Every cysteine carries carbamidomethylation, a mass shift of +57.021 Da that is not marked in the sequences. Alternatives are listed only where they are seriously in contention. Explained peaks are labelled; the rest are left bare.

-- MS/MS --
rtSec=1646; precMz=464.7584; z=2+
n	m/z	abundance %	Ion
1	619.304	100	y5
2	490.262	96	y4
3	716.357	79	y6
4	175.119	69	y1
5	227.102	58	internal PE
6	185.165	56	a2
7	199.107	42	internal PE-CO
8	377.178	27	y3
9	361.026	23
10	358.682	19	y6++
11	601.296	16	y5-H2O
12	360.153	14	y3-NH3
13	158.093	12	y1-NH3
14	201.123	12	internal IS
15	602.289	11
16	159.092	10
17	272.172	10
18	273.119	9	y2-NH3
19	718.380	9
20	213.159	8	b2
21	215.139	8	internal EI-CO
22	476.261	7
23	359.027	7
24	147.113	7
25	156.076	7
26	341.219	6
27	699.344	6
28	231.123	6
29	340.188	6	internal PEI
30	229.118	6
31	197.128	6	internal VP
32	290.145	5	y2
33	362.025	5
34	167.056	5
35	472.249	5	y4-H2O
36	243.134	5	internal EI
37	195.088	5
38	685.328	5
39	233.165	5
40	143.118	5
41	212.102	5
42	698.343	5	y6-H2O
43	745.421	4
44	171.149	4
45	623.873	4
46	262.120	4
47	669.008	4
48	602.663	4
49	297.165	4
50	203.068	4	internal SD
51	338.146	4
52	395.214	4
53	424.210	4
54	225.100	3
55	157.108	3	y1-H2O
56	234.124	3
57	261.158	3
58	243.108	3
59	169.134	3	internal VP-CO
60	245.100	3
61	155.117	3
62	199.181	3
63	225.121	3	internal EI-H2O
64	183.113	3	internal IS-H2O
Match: LVPEISDR 99%
Mods: none; Error: -0.3 ppm; Intensity explained: 76%; Cleavages seen: 6 of 7; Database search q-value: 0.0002; Protein's organism: Madurella mycetomatis; Neutral mass: 927.502 Da; Residues the ladder does not order: L1-V2

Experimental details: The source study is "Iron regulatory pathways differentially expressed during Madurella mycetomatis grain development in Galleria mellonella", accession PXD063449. Organism(s): Madurella mycetomatis. Mycelia grown 7 days in iron-deplete medium, ground in liquid nitrogen, SDS lysis, FASP tryptic digest; 250 ng peptides on Dionex RSLCnano with Q Exactive, 2 h 13 min gradient, Top15 DDA; Proteome Discoverer search. Sample conditions: strain: MM55; material: mycelia; treatment: iron limitation; time: 7 days; medium: iron-deplete yeast nitrogen base with glucose and glutamine, pH 6.5; extract: SDS lysate, FASP tryptic digest. Enzyme used for proteolysis: trypsin. The mass spectrometer used was Q Exactive, with HCD as the fragmentation method.